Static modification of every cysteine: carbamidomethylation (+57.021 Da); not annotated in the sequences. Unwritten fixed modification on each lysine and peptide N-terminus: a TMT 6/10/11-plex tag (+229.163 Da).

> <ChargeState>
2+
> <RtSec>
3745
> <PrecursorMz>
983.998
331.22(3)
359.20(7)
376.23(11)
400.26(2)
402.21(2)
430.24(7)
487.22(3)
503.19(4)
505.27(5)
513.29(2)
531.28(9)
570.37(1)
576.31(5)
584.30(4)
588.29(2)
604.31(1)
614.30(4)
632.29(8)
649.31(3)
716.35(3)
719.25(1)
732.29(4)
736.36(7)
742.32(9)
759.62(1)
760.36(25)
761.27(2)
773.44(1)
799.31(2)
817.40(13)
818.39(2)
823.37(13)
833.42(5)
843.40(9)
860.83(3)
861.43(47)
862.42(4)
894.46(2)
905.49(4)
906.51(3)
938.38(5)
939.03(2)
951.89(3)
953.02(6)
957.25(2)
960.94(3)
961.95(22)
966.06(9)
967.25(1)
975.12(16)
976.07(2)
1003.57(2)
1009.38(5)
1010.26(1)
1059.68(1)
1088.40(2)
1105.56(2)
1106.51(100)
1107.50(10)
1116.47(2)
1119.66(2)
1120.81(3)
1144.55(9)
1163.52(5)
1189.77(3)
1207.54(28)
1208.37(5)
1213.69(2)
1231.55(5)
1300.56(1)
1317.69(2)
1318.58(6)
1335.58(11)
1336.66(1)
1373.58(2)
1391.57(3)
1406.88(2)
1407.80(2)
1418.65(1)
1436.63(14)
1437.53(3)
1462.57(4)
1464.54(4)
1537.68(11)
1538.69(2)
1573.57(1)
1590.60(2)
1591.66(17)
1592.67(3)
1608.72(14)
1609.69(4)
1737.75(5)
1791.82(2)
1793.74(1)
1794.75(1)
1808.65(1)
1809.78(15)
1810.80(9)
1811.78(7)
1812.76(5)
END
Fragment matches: 376.23 = y1, 505.27 = y2, 576.31 = y3, 736.36 = y4, 823.37 = y5, 1009.38 = y6, 1106.51 = y7, 1207.54 = y8, 1335.58 = y9, 1436.63 = y10, 1537.68 = y11, 1608.72 = y12, 430.24 = b2, 531.28 = b3, 632.29 = b4, 760.36 = b5, 861.43 = b6, 1144.55 = b8, 1231.55 = b9, 1391.57 = b10, 1462.57 = b11, 1591.66 = b12, 487.22 = y2-H2O, 1088.40 = y7-H2O, 1318.58 = y9-NH3, 513.29 = b3-H2O, 614.30 = b4-H2O, 742.32 = b5-H2O, 843.40 = b6-H2O, 331.22 = a1, 503.19 = a3, 732.29 = a5, 833.42 = a6, 1116.47 = a8, 975.12 = parent-H2O++, 761.27 = b5 M+1, 862.42 = b6 M+1, 1010.26 = y6 M+1, 1107.50 = y7 M+1, 1208.37 = y8 M+1, 1336.66 = y9 M+1, 1437.53 = y10 M+1, 1538.69 = y11 M+1, 1592.67 = b12 M+1, 1609.69 = y12 M+1
ID: EATTQTPWSCAEK - 99%
Calculated mass: 1965.9872 Da | Bonds covered: 12 of 12 | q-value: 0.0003

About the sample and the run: The sample derives from Homo sapiens. Proteolysis: trypsin. The measurements used Orbitrap Fusion as the mass spectrometer and CID for fragmentation. Fragments were measured at unit resolution, so match them within 0.5 m/z.